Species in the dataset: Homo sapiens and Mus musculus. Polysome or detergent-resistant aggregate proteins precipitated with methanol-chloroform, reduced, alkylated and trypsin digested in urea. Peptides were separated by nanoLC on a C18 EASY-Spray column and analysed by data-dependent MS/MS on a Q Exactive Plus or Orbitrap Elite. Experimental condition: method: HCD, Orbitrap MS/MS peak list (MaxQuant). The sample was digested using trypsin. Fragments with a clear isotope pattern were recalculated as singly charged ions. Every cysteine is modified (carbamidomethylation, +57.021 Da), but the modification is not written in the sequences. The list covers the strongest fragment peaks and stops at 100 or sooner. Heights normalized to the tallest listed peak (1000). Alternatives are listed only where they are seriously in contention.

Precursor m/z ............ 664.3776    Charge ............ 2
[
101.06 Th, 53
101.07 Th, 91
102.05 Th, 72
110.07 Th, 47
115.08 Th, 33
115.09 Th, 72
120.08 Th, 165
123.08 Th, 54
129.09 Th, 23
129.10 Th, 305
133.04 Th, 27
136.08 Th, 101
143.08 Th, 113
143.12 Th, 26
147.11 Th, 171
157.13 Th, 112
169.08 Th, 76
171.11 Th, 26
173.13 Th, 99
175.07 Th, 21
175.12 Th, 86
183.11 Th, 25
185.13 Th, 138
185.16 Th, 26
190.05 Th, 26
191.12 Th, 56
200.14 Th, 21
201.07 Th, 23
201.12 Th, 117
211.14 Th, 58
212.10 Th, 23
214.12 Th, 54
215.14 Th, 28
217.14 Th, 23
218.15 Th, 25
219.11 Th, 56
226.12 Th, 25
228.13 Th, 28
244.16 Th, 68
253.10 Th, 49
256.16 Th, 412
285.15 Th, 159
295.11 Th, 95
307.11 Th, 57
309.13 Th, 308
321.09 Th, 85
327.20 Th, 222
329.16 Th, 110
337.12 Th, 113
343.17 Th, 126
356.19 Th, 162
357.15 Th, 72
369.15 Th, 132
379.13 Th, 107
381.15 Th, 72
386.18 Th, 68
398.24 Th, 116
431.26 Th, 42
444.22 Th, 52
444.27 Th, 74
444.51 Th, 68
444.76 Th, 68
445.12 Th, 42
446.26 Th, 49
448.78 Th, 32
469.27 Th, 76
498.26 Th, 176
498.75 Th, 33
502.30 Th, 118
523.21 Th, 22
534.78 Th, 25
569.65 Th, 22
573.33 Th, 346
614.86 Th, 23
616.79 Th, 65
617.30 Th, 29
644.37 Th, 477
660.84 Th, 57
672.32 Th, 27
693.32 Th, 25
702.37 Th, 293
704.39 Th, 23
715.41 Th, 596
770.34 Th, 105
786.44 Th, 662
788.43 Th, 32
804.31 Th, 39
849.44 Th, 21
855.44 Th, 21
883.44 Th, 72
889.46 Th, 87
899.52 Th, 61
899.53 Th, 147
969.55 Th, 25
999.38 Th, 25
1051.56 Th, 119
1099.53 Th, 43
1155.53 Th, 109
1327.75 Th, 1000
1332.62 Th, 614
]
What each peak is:
147.11 → y1
218.15 → y2
431.26 → y5
502.30 → y6
573.33 → y7
644.37 → y8
715.41 → y9
786.44 → y10
129.10 → y1-H2O
200.14 → y2-H2O
201.12 → y2-NH3
1327.75 → prec
214.12 → int AAA
285.15 → int AAAA
101.07 → Q immonium
102.05 → E immonium
Ranking:
1. KQERAAAAAAAAAK [98%]
Elemental formula: C55H98N20O18; Precursor error: +2.9 ppm; Matched intensity: 38%; Backbone bonds with an ion: 8 of 13; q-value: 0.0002; Source protein: Paired mesoderm homeobox protein 2B (PHOX2B, Q99453); Taxon: Homo sapiens; Neutral mass: 1326.741 Da; Order taken from the database: K1-R4